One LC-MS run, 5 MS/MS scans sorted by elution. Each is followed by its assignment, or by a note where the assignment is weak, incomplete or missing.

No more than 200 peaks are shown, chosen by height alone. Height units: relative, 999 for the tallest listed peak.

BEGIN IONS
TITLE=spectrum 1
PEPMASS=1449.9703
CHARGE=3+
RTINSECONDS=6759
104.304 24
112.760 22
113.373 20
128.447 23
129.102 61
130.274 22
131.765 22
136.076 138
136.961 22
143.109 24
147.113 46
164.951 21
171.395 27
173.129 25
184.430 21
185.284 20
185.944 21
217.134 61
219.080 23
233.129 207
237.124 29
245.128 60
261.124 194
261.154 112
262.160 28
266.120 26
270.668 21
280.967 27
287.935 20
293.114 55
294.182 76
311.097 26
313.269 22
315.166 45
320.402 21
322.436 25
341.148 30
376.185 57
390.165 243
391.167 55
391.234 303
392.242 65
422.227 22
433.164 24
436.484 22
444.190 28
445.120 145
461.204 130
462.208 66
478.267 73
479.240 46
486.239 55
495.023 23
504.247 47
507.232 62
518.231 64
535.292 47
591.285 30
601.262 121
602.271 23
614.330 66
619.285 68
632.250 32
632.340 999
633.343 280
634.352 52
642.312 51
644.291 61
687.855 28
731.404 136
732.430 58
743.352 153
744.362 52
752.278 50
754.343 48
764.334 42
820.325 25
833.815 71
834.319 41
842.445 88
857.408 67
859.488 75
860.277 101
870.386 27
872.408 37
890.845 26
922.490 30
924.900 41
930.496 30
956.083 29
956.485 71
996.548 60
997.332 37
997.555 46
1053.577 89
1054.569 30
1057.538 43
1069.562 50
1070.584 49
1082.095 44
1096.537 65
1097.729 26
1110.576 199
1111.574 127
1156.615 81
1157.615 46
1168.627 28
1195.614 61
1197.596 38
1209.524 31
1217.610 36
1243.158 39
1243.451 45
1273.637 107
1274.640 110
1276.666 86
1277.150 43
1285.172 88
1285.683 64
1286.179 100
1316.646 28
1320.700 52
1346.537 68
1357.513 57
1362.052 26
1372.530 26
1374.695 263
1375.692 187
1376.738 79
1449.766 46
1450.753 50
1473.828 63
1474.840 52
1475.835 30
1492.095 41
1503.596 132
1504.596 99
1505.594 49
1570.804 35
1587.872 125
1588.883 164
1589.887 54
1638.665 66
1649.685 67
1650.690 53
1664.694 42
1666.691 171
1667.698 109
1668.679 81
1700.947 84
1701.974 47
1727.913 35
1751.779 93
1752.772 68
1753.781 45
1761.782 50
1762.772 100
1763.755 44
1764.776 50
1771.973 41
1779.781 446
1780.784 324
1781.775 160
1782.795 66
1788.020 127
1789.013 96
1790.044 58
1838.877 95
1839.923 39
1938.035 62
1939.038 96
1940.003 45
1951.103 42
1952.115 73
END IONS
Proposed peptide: MSCM(+15.99)DNKDGSCSVEYIPYEAGTYSLNVTYGGHQVPGSPFK, tentative / M(+15.99)SCMDNKDGSCSVEYIPYEAGTYSLNVTYGGHQVPGSPFK, doubtful
These differ only in where the modification sits.
Protein: Filamin-A (FLNA, P21333)
Precursor neutral mass: 4346.889 Da
Identified fragments (best match):
ion	m/z
y1-H2O+	129.102
imm Y	136.076
y1+	147.113
b2+	219.080
y2+	294.182
int(SLN)	315.166
int(PYE)	390.165
int(PYE) iso1	391.167
y3+	391.234
y3+ iso1	392.242
int(PYEA)	461.204
int(PYEA) iso1	462.208
y4+	478.267
int(PGSPF)	486.239
int(PYEAG)	518.231
y5+	535.292
y6-H2O+	614.330
int(PYEAGT)	619.285
y6+	632.340
y6+ iso1	633.343
y6+ iso2	634.352
y13++	687.855
y7+	731.404
b14++	752.278
b15++	833.815
b15++ iso1	834.319
y8-NH3+	842.445
y8+	859.488
y9+	996.548
y9+ iso1	997.555
y10+	1053.577
y10+ iso1	1054.569
y11+	1110.576
y11+ iso1	1111.574
y12+	1273.637
y12+ iso1	1274.640
y24-NH3++	1276.666
y24-NH3++ iso1	1277.150
y24++	1285.172
y24++ iso1	1285.683
y24++ iso2	1286.179
b13-NH3+	1357.513
b25-NH3++	1372.530
y13+	1374.695
y13+ iso1	1375.692
y15-NH3+	1570.804
y16+	1700.947
y16+ iso1	1701.974
y33++	1761.782

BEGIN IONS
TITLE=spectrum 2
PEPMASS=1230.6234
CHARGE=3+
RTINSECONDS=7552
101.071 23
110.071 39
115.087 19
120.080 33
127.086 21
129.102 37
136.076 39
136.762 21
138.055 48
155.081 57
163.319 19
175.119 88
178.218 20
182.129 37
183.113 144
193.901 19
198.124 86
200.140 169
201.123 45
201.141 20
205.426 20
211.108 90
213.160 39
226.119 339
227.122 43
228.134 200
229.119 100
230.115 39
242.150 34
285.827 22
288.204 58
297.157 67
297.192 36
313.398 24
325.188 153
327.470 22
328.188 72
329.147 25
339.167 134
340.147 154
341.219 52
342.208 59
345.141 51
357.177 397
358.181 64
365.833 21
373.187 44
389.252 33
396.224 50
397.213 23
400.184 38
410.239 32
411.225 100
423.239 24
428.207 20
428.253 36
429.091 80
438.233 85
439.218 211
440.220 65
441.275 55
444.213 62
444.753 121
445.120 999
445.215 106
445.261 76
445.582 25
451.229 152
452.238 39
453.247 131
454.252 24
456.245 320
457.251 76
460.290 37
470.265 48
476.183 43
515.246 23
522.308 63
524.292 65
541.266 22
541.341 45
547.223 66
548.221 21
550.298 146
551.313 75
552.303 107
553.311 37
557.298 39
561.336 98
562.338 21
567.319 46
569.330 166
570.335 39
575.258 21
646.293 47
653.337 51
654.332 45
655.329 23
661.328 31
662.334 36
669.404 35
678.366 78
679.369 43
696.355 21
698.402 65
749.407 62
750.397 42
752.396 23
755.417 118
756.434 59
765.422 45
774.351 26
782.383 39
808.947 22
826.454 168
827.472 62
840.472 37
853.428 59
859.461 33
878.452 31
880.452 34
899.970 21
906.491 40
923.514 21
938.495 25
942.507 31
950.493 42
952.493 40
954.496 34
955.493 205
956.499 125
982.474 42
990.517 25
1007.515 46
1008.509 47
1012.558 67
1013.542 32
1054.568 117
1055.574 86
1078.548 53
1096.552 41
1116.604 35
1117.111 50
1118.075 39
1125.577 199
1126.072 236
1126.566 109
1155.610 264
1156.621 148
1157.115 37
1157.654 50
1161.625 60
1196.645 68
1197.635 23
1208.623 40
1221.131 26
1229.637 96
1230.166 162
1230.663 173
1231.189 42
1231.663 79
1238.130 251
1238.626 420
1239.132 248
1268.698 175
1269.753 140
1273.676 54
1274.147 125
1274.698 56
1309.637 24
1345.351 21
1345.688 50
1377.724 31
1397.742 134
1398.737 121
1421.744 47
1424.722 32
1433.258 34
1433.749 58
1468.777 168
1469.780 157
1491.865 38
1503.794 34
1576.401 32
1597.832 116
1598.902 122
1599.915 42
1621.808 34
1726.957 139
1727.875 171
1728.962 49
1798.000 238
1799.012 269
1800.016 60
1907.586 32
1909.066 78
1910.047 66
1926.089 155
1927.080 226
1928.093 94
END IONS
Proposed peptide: QVEVIVDTGAMAPGAPQVQAEEAELTVEAGHTATLR as its M+1 isotope, fairly confident
Molecular formula: C157H258N44O56S
Theoretical neutral mass: 3687.8414 Da
Protein: Basement membrane-specific heparan sulfate proteoglycan core protein (HSPG2, P98160)
Precursor neutral mass: 3688.848 Da (M+1 peak)
Order not fixed by the main ion series: Q1-V2, V6-A12, P13-A15, P16-E21
Identified fragments:
ion	m/z
a1+	101.071
imm H	110.071
int(PG-CO)	127.086
int(PG)	155.081
y1+	175.119
int(TV-H2O)	183.113
int(PQ-CO)	198.124
a2+	200.140
int(TV)	201.123
a2+ iso1	201.141
b2-NH3+	211.108
int(VI)	213.160
int(PQ)	226.119
int(PQ) iso1	227.122
b2+	228.134
int(VE)	229.119
int(TGA)	230.115
y2+	288.204
int(APQ)	297.157
int(PQV)	325.188
int(VEV)	328.188
int(QAE)	329.147
b3-H2O+	339.167
b3-NH3+	340.147
int(EVI)	342.208
int(DTGA)	345.141
b3+	357.177
b3+ iso1	358.181
y3+	389.252
int(APQV)	396.224
a4+	428.253
b4-H2O+	438.233
b4-NH3+	439.218
b4-NH3+ iso1	440.220
int(VEVI)	441.275
int(PGAPQ)	451.229
int(PGAPQ) iso1	452.238
int(PQVQ)	453.247
int(PQVQ) iso1	454.252
b4+	456.245
b4+ iso1	457.251
y4+	460.290
int(PQVQA)	524.292
a5+	541.341
int(PGAPQV)	550.298
b5-NH3+	552.303
b5-NH3+ iso1	553.311
y5+	561.336
y5+ iso1	562.338
b5+	569.330
b5+ iso1	570.335
y6+	698.402
y7+	755.417
b7-H2O+	765.422
y8+	826.454
y9+	955.493
y9+ iso1	956.499
y10+	1054.568
y10+ iso1	1055.574
y21++	1125.577
y21++ iso1	1126.072
y21++ iso2	1126.566
y11+	1155.610
y11+ iso1	1156.621
y24++	1238.130
y24++ iso1	1238.626
y24++ iso2	1239.132
y12+	1268.698
y13+	1397.742
y13+ iso1	1398.737
y14+	1468.777
y14+ iso1	1469.780
y15+	1597.832

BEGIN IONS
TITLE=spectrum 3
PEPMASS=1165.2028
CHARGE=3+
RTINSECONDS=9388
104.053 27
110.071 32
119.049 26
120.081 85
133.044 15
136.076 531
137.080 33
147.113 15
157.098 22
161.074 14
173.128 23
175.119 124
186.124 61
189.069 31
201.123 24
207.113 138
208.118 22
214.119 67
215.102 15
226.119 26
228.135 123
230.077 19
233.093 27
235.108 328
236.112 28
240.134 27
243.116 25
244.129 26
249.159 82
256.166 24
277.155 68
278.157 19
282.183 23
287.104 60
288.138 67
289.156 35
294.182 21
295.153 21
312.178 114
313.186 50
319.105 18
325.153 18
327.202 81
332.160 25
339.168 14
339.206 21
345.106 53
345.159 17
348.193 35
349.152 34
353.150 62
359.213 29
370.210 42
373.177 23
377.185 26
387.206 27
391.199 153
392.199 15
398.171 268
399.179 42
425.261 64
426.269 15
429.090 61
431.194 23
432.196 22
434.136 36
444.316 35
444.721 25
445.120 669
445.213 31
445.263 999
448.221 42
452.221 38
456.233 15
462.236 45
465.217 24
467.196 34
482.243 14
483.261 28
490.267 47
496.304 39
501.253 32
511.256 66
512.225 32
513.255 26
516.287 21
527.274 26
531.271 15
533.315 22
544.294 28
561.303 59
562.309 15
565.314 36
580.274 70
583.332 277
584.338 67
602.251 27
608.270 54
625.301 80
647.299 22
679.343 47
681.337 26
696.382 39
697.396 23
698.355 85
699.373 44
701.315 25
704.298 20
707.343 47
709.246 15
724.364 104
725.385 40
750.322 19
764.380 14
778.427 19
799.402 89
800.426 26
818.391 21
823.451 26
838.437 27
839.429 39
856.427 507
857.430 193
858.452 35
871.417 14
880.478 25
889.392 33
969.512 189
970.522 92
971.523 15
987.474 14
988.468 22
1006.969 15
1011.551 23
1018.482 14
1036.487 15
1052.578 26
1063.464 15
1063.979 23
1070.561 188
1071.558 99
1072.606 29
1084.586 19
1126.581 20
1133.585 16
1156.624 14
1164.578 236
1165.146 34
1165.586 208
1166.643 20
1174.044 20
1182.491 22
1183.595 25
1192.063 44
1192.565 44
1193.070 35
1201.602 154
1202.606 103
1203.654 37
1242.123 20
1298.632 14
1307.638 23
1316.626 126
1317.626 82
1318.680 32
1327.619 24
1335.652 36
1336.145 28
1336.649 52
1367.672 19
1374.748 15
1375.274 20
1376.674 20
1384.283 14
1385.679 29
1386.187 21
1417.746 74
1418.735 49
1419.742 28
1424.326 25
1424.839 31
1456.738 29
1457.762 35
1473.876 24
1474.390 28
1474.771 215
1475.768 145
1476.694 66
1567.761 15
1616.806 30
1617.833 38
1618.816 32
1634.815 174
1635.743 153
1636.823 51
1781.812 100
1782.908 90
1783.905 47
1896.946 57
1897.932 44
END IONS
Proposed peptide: YAYLNVVGMVGSIDNDFC(+57.02)GTDMTIGTDSALHR as its M+1 isotope, fairly confident
Molecular formula: C149H230N40O51S3
Theoretical neutral mass: 3491.5796 Da
Protein: ATP-dependent 6-phosphofructokinase, platelet type (PFKP, Q01813)
Precursor neutral mass: 3492.587 Da (M+1 peak)
Order not fixed by the main ion series: Y1-A2, V7-D16, F17-T20
Identified fragments:
ion	m/z
imm M	104.053
imm H	110.071
imm F	120.081
imm C(cam)	133.044
imm Y	136.076
imm Y iso1	137.080
int(VG)	157.098
int(GM-CO)	161.074
int(SI-CO)	173.128
y1+	175.119
int(NV-CO)	186.124
int(GM)	189.069
int(SI)	201.123
a2+	207.113
a2+ iso1	208.118
int(NV)	214.119
int(VGS-H2O)	226.119
int(LN)	228.135
int(DN)	230.077
int(MT)	233.093
b2+	235.108
b2+ iso1	236.112
int(VGS)	244.129
int(YL-CO)	249.159
int(VVG)	256.166
int(YL)	277.155
int(YL) iso1	278.157
int(VGM)	288.138
y2-NH3+	295.153
y2+	312.178
int(NVV)	313.186
int(C(+57.02)GT)	319.105
int(LNV)	327.202
int(DND)	345.106
int(GMVG)	345.159
int(AYL)	348.193
int(NVVG)	370.210
int(GSID)	373.177
int(VVGM)	387.206
y7-H2O++	391.199
b3+	398.171
b3+ iso1	399.179
y3+	425.261
int(LNVV)	426.269
int(C(+57.02)GTD)	434.136
int(AYLN)	462.236
a4+	483.261
int(YLNV)	490.267
y4+	496.304
b4+	511.256
y10-NH3++	527.274
y5+	583.332
y5+ iso1	584.338
b5-NH3+	608.270
b5+	625.301
y6-NH3+	681.337
a6+	696.382
a6+ iso1	697.396
y6+	698.355
b6-NH3+	707.343
b6+	724.364
y7+	799.402
y8+	856.427
y8+ iso1	857.430
y9+	969.512
y9+ iso1	970.522
y9+ iso2	971.523
y10+	1070.561
y10+ iso1	1071.558
y11-H2O+	1183.595
y11+	1201.602
y11+ iso1	1202.606
y12+	1316.626
y12+ iso1	1317.626
y16+	1781.812

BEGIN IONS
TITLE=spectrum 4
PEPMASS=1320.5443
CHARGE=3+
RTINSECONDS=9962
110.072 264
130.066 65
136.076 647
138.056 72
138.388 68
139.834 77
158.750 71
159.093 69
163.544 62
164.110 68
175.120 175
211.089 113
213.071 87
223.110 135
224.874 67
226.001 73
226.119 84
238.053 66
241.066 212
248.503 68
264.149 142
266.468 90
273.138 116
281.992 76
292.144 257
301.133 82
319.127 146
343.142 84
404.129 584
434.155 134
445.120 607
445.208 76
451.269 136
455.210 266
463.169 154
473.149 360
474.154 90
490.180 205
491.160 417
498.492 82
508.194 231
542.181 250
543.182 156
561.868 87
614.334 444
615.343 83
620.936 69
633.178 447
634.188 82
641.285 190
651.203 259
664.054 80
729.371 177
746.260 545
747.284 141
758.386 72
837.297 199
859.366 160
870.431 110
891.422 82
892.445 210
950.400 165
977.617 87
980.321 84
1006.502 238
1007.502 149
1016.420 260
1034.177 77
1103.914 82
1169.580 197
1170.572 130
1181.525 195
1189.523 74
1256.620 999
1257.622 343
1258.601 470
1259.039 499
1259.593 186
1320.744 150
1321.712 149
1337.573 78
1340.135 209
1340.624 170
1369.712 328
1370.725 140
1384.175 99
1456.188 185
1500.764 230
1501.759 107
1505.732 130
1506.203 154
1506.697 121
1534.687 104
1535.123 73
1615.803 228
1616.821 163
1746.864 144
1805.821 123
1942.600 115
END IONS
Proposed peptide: C(+39.99)PYSC(+57.02)WLTTEYPGHYGEEMDMISYNYDYYIR, tentative
Precursor neutral mass: 3958.611 Da
Identified fragments:
ion	m/z
imm H	110.072
imm Y	136.076
imm W	159.093
y1+	175.120
a2+	213.071
b2+	241.066
int(PGH)	292.144
b3+	404.129
int(SC(+57.02)W)	434.155
y3+	451.269
int(YPGH)	455.210
a4+	463.169
b4-H2O+	473.149
b4-H2O+ iso1	474.154
b4+	491.160
int(PYSC(+57.02))	508.194
y4+	614.334
y4+ iso1	615.343
b5-H2O+	633.178
b5-H2O+ iso1	634.188
int(PGHYGE)	641.285
b5+	651.203
y5+	729.371
b6+	837.297
b14-H2O++	859.366
y6+	892.445
b7+	950.400
y7+	1006.502
y7+ iso1	1007.502
y8+	1169.580
y8+ iso1	1170.572
y18++	1181.525
y9+	1256.620
y9+ iso1	1257.622
y21++	1340.135
y21++ iso1	1340.624
y10+	1369.712
y10+ iso1	1370.725
y11+	1500.764
y11+ iso1	1501.759

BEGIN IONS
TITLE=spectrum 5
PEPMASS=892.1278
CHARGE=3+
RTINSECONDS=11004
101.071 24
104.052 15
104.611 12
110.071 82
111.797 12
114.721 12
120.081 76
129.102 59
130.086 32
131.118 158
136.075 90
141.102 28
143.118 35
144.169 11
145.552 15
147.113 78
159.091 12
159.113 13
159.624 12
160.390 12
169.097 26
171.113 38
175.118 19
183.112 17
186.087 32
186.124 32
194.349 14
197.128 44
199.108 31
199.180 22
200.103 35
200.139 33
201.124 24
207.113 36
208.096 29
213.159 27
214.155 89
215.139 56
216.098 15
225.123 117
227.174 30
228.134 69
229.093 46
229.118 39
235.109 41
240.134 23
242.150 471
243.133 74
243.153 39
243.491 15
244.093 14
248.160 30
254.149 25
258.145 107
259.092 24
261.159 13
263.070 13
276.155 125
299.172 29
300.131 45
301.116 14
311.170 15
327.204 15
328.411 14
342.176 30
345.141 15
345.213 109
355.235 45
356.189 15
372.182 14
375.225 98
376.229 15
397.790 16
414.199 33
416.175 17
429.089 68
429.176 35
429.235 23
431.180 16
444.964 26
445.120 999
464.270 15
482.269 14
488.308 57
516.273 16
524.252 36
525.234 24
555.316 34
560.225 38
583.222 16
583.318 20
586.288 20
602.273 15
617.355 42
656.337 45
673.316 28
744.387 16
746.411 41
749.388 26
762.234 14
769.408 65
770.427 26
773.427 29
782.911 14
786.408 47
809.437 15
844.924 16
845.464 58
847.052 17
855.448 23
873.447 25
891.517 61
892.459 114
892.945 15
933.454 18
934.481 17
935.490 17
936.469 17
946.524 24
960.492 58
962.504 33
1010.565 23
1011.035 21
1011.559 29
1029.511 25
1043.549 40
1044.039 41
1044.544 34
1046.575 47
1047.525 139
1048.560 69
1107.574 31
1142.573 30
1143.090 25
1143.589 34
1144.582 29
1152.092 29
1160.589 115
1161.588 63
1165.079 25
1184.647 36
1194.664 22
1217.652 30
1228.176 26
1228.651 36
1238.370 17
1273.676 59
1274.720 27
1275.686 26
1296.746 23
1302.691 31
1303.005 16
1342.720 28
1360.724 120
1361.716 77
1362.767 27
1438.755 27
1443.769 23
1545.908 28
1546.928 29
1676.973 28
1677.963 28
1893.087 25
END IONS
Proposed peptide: IQINNAENTMK(+57.02)SLLSDVEELVEK, fairly confident
Molecular formula: C113H192N30O42S
Theoretical neutral mass: 2673.3531 Da
Protein: Laminin subunit alpha-4 (LAMA4, Q16363)
Precursor neutral mass: 2673.362 Da
Order not fixed by the main ion series: I1-Q2, A6-M10
Identified fragments:
ion	m/z
imm Q	101.071
imm M	104.052
y1-H2O+	129.102
y1-NH3+	130.086
y1+	147.113
a2+	214.155
b2-NH3+	225.123
b2+	242.150
b2+ iso1	243.153
y2-H2O+	258.145
y2+	276.155
int(NNA)	300.131
int(INN)	342.176
int(ENT)	345.141
b3+	355.235
int(QIN)	356.189
int(EEL)	372.182
y3+	375.225
y3+ iso1	376.229
int(AENT)	416.175
int(NNAE)	429.176
int(LLSD)	429.235
int(SDVE)	431.180
y4+	488.308
b5+	583.318
y5+	617.355
y6+	746.411
b13-NH3++	749.388
y13++	773.427
y7+	845.464
y8+	960.492
b18++	1029.511
y9+	1047.525
y10-H2O+	1142.573
y10-H2O+ iso1	1143.589
y10-H2O+ iso2	1144.582
y10+	1160.589
y10+ iso1	1161.588
y11+	1273.676
y12-H2O+	1342.720
y12+	1360.724
y12+ iso1	1361.716

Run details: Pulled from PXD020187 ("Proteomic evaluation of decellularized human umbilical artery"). Organism: Homo sapiens. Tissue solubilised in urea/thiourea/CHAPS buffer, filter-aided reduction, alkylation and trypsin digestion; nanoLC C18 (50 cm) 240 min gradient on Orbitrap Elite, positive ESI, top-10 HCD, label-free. Sample conditions: material: umbilical artery; treatment: decellularized (CHAPS then SDS detergent). Peptides were produced with trypsin as the protease. Fragmentation was done with HCD.